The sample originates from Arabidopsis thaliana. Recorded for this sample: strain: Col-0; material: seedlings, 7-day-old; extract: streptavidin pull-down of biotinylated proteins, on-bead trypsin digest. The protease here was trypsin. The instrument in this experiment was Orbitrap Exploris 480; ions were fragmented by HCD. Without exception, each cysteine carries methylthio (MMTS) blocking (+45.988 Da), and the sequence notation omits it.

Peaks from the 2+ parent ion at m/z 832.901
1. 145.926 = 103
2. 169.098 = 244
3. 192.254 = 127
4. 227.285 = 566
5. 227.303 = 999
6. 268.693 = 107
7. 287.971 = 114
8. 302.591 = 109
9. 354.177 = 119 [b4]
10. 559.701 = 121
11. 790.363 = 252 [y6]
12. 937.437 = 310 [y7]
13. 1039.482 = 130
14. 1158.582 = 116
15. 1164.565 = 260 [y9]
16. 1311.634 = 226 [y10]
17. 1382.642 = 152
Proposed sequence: ANPAFNLFWAGWDR - 0.90
Mods: none
Calculated monoisotopic mass: 1663.7896 Da
Explained intensity: 29%
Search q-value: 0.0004
From protein: Protease 1 (P15636)
Protein positions: 328-341
Taxon: Achromobacter lyticus
Precursor neutral mass: 1663.787 Da
Specificity: one end was not made by the enzyme